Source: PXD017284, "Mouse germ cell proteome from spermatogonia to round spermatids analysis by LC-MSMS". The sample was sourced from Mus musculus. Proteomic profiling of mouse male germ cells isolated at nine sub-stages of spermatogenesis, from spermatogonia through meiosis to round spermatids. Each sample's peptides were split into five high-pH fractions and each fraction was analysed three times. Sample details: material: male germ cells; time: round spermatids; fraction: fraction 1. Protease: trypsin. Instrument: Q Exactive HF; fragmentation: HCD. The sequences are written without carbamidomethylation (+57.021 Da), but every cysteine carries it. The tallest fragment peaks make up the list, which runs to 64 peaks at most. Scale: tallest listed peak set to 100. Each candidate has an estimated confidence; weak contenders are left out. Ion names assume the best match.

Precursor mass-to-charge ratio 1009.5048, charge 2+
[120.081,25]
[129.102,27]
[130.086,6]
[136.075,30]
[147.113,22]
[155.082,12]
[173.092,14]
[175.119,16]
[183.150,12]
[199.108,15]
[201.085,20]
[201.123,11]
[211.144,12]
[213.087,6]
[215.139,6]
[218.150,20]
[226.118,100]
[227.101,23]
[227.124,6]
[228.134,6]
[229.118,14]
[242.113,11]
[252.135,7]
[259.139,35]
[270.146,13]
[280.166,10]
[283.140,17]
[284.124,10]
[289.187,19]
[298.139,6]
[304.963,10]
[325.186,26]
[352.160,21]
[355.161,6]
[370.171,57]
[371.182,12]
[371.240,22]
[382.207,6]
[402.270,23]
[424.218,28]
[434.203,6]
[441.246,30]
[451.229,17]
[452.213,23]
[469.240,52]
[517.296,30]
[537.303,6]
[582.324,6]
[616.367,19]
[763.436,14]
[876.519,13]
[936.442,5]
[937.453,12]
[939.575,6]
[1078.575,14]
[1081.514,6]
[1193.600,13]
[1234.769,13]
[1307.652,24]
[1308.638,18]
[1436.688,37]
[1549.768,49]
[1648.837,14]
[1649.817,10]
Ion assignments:
147.113	y1 +K
218.150	y2 +A
289.187	y3 +A
402.270	y4 +L
517.296	y5 +D
616.367	y6 +V
763.436	y7 +F
876.519	y8 +L
1078.575	y10 +SD
1193.600	y11 +D
1307.652	y12 +N
1436.688	y13 +E
1549.768	y14 +I
1648.837	y15 +V
242.113	b3 +SGP
370.171	b4 +Q
469.240	b5 +V
582.324	b6 +I
129.102	y1-H2O
130.086	y1-NH3
201.123	y2-NH3
352.160	b4-H2O
451.229	b5-H2O
452.213	b5-NH3
441.246	a5
155.082	int. GP
226.118	int. PQ
228.134	int. QV
229.118	int. DL
283.140	int. GPQ
325.186	int. PQV
382.207	int. GPQV
120.081	imm F
Assignment: SGPQVIENDSDLFVDLAAK
Est. probability: 0.99
Runners-up: nothing close
Chemical formula: C88H140N22O32 | Calculated monoisotopic mass: 2017.0004 Da | Mass error: -2.7 ppm | Matched intensity: 66% | Backbone bonds with an ion: 15 of 18 | Source protein: U11/U12 small nuclear ribonucleoprotein 48 kDa protein (Snrnp48, Q9D361) | Taxon: Mus musculus | Order not fixed by the main ion series: S1-P3, S10-D11